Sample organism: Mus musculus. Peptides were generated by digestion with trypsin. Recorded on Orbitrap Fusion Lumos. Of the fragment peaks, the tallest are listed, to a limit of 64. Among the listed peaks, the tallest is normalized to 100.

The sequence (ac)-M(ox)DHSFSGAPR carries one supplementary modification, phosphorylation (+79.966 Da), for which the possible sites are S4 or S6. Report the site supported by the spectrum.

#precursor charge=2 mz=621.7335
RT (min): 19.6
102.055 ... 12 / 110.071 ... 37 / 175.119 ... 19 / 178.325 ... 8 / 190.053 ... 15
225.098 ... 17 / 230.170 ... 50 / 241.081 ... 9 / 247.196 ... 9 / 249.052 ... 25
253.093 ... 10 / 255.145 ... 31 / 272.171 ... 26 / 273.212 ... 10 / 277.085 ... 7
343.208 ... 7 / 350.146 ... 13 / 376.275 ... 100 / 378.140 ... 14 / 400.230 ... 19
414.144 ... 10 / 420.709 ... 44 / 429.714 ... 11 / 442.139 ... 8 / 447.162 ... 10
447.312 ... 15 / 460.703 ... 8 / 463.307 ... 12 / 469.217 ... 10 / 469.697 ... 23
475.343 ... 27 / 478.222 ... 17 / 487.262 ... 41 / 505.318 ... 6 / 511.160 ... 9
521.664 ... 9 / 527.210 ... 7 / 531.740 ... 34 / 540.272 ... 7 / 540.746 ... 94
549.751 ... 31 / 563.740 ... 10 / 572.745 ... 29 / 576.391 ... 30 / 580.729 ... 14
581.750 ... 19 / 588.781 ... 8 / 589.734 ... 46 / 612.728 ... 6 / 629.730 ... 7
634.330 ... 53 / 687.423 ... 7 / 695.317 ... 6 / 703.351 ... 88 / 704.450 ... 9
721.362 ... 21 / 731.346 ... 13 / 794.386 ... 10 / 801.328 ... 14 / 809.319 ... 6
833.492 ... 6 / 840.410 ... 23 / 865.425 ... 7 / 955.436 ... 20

Fits S4, not S6: y_5 at 487.262 and y_6 at 634.330. It is on S4, making the peptide (ac)-M(ox)DHS(ph)FSGAPR.

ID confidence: very high, 99%
Annotation: y_7-H3PO4 703.351 | y_6 634.330 | p-CH4SO²⁺ 589.734 | y_8-H3PO4²⁺ 420.709 | y_5 487.262 | immonium H 110.071 | y_2-NH3 255.145 | p-H3PO4²⁺ 572.745 | y_2 272.171 | y_8-H3PO4 840.410 | y_8²⁺ 469.697 | y_9-H3PO4 955.436 | y_1 175.119 | y_4 400.230 | y_9-H3PO4²⁺ 478.222 | int(DH-CO) 225.098 | b_1 190.053 | b_3-CH4SO 378.140 | y_7 801.328 | int(DH) 253.093 | a_3 414.144 | b_4-H3PO4 511.160 | b_2-CH4SO 241.081 | b_3 442.139 | y_3 343.208 | a_2 277.085 | y_9²⁺ 527.210 | p-H2O²⁺ 612.728